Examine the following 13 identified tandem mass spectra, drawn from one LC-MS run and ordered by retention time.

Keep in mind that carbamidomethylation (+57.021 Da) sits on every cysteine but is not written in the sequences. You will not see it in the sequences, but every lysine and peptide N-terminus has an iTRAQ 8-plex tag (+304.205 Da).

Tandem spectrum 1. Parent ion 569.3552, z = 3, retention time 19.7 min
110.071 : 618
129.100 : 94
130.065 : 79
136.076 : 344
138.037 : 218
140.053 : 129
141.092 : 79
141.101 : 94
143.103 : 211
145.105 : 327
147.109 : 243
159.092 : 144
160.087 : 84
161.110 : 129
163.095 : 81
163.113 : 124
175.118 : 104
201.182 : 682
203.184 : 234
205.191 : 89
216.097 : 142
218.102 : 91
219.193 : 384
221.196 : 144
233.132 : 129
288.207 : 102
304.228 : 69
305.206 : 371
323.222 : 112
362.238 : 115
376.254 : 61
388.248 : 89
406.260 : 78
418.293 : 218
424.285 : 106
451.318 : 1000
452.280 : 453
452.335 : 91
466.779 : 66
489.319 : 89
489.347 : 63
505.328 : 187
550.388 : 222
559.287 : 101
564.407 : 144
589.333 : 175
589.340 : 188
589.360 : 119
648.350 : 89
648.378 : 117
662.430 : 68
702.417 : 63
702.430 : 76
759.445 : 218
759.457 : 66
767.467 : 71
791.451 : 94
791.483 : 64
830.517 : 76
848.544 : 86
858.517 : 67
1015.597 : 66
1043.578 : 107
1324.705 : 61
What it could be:
#1 FHLGVGQVIK, probability 99%
Interpreted peaks: 451.318: y1, 564.407: y2, 848.544: y5, 452.280: b1, 589.340: b2, 702.430: b3, 759.445: b4, 858.517: b5, 1043.578: b7, 424.285: a1, 830.517: a5, 1015.597: a7, 110.071: immonium H

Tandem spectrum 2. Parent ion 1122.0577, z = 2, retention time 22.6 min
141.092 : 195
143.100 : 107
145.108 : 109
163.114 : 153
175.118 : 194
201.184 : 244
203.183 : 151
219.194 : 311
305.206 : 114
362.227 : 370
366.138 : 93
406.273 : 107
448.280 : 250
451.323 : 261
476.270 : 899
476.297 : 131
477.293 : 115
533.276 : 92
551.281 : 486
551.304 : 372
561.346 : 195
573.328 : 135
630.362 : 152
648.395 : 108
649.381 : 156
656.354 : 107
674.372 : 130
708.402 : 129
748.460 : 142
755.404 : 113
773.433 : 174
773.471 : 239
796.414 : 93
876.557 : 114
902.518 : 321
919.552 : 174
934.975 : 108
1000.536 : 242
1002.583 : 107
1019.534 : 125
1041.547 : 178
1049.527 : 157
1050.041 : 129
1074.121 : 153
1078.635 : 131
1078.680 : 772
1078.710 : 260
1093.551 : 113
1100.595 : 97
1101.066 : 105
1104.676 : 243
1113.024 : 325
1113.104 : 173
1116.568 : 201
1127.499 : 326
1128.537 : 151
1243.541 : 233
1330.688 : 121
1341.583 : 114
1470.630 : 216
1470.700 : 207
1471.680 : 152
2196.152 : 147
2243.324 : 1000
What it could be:
#1 GNPTVEVDLTCSDGTFAR, probability 90%
Interpreted peaks: 175.118: y1, 551.281: y5, 1127.499: y10, 1341.583: y12, 1470.630: y13, 362.227: b1, 476.270: b2, 573.328: b3, 674.372: b4, 773.433: b5, 1116.568: b8, 1330.688: b10, 533.276: y5-H2O, 656.354: b4-H2O, 448.280: a2, 1113.024: parent-H2O++, 305.206: cleaved tag

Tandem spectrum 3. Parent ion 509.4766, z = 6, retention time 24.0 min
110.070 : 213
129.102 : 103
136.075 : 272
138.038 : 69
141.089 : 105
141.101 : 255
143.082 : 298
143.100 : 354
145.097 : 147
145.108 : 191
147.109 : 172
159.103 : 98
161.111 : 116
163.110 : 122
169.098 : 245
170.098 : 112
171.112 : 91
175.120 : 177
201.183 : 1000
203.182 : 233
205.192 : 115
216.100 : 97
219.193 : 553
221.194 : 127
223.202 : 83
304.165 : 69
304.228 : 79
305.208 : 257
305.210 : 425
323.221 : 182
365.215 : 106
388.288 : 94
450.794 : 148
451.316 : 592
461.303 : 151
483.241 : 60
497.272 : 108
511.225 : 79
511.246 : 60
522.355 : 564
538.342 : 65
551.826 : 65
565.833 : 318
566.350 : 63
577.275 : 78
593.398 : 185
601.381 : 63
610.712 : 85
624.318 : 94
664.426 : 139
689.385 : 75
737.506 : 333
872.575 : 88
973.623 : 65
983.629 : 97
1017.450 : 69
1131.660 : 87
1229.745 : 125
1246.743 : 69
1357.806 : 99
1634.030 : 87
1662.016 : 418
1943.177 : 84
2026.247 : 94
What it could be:
#1 KYTEVKPALTNMVAAAK, probability 99%
Interpreted peaks: 451.316: y1, 522.355: y2, 593.398: y3, 664.426: y4, 737.506: b1, 450.794: b2++, 565.833: b4++, 1229.745: b5, 1662.016: b6, 610.712: b8+++, 1943.177: b9, 983.629: b3-H2O, 2026.247: b10-H2O, 872.575: a2, 973.623: a3, 1634.030: a6, 497.272: PALTN internal, 136.075: immonium Y, 305.210: cleaved tag

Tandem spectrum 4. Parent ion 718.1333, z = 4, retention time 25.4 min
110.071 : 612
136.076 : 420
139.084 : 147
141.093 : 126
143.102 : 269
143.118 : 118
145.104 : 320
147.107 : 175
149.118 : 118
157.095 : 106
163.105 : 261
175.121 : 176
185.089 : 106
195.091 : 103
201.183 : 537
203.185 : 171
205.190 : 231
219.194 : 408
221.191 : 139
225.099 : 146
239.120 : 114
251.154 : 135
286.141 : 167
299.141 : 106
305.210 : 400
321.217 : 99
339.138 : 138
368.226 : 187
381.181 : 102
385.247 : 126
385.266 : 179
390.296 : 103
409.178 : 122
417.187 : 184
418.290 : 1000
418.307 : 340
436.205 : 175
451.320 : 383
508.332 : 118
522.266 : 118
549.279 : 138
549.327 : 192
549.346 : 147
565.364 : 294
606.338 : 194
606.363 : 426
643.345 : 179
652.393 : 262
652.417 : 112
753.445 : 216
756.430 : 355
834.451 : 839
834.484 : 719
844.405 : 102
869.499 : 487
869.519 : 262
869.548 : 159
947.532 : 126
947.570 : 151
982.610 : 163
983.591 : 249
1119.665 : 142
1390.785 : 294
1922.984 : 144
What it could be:
#1 IMGLDLPSGGHLTHGYYTSGGK, probability 90%
Interpreted peaks: 451.320: y1, 508.332: y2, 565.364: y3, 652.393: y4, 753.445: y5, 1922.984: y16, 418.290: b1, 549.346: b2, 606.363: b3, 834.484: b5, 947.570: b6, 368.226: y5-H2O++, 390.296: a1, 286.141: GLD internal, 549.279: PSGGHL internal, 110.071: immonium H, 136.076: immonium Y

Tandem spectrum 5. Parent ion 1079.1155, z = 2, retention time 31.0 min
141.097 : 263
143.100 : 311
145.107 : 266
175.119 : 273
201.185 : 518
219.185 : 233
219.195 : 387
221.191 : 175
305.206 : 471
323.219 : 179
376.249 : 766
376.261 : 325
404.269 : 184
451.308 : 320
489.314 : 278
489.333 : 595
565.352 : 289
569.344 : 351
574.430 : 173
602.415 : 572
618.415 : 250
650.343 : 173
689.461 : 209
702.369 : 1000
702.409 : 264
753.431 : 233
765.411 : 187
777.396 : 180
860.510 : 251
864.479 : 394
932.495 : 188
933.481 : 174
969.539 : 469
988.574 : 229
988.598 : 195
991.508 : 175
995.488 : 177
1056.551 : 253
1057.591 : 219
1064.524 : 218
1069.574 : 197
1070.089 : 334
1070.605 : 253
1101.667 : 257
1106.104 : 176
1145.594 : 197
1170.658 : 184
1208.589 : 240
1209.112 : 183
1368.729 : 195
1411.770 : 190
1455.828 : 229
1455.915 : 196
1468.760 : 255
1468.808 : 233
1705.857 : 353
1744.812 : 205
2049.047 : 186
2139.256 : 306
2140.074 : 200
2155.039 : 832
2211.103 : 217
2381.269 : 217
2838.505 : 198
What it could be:
#1 ALLSGNQISGPIPESLTR, probability 99%
Interpreted peaks: 175.119: y1, 702.369: y6, 969.539: y9, 1056.551: y10, 1411.770: y13, 1468.760: y14, 376.249: b1, 489.333: b2, 602.415: b3, 689.461: b4, 860.510: b6, 988.574: b7, 1101.667: b8, 1455.828: b12, 1170.658: b9-H2O, 574.430: a3, 1070.089: parent-H2O++, 1070.605: parent-NH3++

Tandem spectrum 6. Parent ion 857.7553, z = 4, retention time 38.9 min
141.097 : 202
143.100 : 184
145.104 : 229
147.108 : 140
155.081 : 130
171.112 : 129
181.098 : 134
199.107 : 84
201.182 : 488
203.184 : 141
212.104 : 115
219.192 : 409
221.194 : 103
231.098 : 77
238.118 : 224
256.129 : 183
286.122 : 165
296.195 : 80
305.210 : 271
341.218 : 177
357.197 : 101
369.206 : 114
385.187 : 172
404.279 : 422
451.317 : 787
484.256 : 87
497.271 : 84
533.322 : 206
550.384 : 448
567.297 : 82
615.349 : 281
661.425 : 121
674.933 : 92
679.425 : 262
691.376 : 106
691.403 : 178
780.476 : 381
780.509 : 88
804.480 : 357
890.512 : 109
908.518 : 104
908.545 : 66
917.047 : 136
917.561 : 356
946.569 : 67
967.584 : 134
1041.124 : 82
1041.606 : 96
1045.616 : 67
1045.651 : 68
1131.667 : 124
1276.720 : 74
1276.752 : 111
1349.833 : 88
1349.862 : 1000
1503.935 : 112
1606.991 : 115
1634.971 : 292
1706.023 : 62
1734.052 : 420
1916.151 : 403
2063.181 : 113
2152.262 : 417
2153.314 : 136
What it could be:
#1 VETGILKPGMVVTFAPTGLQTEVK, probability 99%
Interpreted peaks: 451.317: y1, 550.384: y2, 679.425: y3, 780.476: y4, 908.545: y5, 1276.752: y9, 404.279: b1, 533.322: b2, 691.403: b4, 804.480: b5, 917.561: b6, 1349.862: b7, 1503.935: b9, 1634.971: b10, 1734.052: b11, 917.047: b12++, 967.584: b13++, 1041.124: b14++, 2152.262: b15, 661.425: y3-H2O, 890.512: y5-H2O, 1916.151: b13-H2O, 2063.181: b14-H2O, 155.081: PG internal, 171.112: GI internal, 181.098: PT-H2O internal, 199.107: PT internal, 231.098: ET internal, 238.118: PTG-H2O internal, 256.129: PTG internal, 286.122: PGM internal, 385.187: PGMV internal, 484.256: PGMVV internal, 497.271: PTGLQ internal, 305.210: cleaved tag

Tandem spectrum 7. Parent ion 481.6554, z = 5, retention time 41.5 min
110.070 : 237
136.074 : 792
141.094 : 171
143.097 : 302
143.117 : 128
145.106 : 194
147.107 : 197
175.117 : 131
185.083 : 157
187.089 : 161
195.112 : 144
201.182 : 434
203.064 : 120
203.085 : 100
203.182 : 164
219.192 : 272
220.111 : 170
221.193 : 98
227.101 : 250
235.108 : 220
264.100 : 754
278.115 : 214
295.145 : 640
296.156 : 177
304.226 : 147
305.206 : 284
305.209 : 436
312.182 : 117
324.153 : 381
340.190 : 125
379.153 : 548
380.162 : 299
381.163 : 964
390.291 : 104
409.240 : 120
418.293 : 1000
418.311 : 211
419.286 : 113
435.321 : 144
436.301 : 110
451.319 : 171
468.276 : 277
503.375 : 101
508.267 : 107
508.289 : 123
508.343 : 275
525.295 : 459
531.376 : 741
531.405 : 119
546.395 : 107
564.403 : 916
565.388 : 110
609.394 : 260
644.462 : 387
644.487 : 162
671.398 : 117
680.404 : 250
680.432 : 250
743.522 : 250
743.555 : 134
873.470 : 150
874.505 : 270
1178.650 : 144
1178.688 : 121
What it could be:
#1 YGLSDDTVDFIGHAIALHR, probability 90%
Interpreted peaks: 175.117: y1, 312.182: y2, 609.394: y5, 680.432: y6, 409.240: y7++, 874.505: y8, 468.276: b1, 525.295: b2, 110.070: immonium H, 136.074: immonium Y

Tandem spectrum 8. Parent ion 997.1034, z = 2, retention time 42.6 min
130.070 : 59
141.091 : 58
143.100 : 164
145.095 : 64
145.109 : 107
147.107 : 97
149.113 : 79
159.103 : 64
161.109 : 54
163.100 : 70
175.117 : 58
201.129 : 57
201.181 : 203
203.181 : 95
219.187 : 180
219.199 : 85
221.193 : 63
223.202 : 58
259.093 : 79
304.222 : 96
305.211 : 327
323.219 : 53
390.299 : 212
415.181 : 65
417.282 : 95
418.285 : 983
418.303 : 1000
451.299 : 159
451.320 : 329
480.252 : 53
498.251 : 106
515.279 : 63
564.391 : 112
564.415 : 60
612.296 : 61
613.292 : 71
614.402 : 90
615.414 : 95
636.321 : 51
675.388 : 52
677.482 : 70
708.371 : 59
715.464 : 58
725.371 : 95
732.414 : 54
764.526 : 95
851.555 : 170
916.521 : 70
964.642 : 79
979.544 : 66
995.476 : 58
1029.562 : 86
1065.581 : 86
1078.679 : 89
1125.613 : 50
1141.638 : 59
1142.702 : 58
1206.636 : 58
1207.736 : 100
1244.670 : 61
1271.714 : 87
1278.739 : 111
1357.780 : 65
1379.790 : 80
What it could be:
#1 LPVTAENISSLLK, probability 99%
Interpreted peaks: 451.320: y1, 677.482: y3, 764.526: y4, 851.555: y5, 964.642: y6, 1078.679: y7, 1207.736: y8, 1278.739: y9, 1379.790: y10, 418.303: b1, 715.464: b4, 390.299: a1, 305.211: cleaved tag

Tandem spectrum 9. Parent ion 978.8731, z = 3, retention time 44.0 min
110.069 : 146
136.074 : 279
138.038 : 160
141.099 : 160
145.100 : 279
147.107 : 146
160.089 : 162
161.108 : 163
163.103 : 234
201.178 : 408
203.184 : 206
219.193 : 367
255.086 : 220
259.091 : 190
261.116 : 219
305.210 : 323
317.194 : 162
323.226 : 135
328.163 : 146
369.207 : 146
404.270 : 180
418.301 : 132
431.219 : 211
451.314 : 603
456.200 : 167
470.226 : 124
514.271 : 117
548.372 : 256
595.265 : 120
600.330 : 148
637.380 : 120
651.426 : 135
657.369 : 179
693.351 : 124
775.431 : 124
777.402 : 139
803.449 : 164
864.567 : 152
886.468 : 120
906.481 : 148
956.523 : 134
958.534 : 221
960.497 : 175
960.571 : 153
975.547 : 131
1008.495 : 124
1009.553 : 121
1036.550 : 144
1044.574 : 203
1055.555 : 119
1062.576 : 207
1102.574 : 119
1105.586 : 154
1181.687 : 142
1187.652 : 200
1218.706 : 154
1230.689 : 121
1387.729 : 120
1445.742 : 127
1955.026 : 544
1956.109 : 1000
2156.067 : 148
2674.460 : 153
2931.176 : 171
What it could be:
#1 VGVANVMSHISTGGGASLELLEGK, probability 90%
Interpreted peaks: 451.314: y1, 637.380: y3, 975.547: b7, 1062.576: b8, 600.330: b9++, 1036.550: b19++, 803.449: y14-NH3++, 958.534: b7-NH3, 1044.574: b8-H2O, 906.481: b17-H2O++, 110.069: immonium H, 305.210: cleaved tag

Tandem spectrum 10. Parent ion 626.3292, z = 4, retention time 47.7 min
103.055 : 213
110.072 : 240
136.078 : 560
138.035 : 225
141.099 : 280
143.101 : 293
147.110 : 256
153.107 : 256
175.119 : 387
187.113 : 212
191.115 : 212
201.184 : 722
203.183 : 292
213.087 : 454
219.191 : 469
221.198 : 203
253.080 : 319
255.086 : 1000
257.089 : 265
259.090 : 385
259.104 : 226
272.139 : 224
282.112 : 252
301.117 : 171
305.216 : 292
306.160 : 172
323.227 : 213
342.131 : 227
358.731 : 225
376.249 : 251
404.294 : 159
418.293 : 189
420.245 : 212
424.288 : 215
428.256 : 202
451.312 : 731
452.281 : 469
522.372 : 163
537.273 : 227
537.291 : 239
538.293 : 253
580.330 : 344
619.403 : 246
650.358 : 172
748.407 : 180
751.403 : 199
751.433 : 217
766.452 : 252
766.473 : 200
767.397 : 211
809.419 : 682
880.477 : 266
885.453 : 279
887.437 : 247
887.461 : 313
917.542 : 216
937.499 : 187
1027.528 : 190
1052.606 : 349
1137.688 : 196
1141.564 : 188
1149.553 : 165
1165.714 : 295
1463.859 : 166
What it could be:
#1 FQGGDAFNVIPDSVTIGGTFR, probability 99%
Interpreted peaks: 175.119: y1, 537.273: y5, 650.358: y6, 751.403: y7, 937.499: y9, 452.281: b1, 580.330: b2, 809.419: b5, 1027.528: b7, 1141.564: b8, 424.288: a1

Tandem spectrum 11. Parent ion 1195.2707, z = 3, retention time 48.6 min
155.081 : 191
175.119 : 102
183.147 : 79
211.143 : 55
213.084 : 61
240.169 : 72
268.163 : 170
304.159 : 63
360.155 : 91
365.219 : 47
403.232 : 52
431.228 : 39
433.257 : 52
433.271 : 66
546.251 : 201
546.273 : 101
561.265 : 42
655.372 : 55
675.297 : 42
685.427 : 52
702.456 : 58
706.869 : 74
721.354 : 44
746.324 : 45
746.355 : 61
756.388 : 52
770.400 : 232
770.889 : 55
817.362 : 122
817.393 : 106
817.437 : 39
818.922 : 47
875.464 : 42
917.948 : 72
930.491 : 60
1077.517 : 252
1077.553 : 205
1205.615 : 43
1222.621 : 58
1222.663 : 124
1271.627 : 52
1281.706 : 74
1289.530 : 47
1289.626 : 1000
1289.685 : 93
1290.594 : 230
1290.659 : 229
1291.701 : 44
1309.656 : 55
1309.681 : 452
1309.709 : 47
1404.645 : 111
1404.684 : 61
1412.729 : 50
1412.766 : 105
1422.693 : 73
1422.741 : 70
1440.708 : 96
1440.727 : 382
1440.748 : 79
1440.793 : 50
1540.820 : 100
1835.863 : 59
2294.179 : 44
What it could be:
#1 QLRPYMESMVPLPGIYDPDFIAANQEER, probability 99%
Interpreted peaks: 175.119: y1, 304.159: y2, 561.265: y4, 675.297: y5, 746.355: y6, 817.393: y7, 1077.517: y9, 1289.626: y11, 1404.645: y12, 917.948: y16++, 433.271: b1, 702.456: b3, 1222.663: b7, 1309.681: b8, 1440.727: b9, 770.400: b10++, 818.922: b11++, 875.464: b12++, 1271.627: y11-H2O, 685.427: b3-NH3, 1205.615: b7-NH3, 1291.701: b8-H2O, 1422.741: b9-H2O, 1412.729: a9, 155.081: PG internal, 183.147: PL-CO internal, 211.143: PL internal, 360.155: PDF internal, 365.219: PLPG internal, 403.232: FIAA internal, 431.228: PGIY internal

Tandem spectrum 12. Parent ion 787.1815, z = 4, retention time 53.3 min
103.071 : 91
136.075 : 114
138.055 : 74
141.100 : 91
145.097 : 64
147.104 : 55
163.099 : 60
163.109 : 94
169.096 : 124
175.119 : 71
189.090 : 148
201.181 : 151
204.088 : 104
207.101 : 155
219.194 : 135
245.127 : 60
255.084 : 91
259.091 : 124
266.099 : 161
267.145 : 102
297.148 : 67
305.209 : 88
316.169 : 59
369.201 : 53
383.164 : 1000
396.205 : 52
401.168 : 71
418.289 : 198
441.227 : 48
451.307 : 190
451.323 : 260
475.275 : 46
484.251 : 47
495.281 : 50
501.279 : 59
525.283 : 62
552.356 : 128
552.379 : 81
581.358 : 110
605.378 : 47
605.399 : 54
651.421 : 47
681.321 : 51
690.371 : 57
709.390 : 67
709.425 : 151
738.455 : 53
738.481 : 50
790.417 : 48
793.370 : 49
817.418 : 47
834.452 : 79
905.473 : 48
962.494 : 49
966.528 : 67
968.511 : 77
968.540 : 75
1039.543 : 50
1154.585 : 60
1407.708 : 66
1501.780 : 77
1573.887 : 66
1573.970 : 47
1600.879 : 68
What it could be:
#1 LYQMQANGTLLFPAINVNDSVTK, probability 90%
Interpreted peaks: 451.323: y1, 552.356: y2, 651.421: y3, 738.455: y4, 968.540: y15++, 418.289: b1, 581.358: b2, 709.425: b3, 968.511: b5, 1039.543: b6, 475.275: y6-H2O++, 525.283: y7-NH3++, 1407.708: b10-NH3, 136.075: immonium Y, 305.209: cleaved tag

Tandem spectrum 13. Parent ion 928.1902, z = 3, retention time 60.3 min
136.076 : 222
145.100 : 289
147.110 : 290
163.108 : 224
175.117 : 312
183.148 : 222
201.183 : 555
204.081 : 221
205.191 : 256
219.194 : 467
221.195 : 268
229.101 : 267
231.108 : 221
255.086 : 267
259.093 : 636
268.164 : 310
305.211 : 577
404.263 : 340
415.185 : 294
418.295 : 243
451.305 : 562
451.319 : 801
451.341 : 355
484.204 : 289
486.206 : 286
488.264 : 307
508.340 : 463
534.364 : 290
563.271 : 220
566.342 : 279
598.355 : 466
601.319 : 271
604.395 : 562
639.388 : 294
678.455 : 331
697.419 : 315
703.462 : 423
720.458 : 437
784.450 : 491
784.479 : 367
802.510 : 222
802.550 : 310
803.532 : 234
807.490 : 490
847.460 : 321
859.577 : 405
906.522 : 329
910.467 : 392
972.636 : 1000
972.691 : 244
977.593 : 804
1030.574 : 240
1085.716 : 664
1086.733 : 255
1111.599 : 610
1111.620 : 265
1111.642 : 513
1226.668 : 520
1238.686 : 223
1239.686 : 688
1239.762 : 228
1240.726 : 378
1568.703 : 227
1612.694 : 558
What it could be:
#1 VLSVVGLLQDEVDPMVSVM[Oxidation]K, probability 90%
Interpreted peaks: 451.319: y1, 598.355: y2, 697.419: y3, 784.450: y4, 1111.620: y7, 604.395: b3, 703.462: b4, 972.636: b7, 1085.716: b8, 305.211: cleaved tag

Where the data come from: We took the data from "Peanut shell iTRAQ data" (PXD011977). The origin of the sample is Arachis hypogaea. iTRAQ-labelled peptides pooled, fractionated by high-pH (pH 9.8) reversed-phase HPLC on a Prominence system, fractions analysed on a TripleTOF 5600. Experimental condition: run type: fraction series; material: shell; extract: high-pH reversed-phase peptide fraction; itraq channels: mixed treatment conditions. Protease used: trypsin. Acquisition was done on TripleTOF 5600.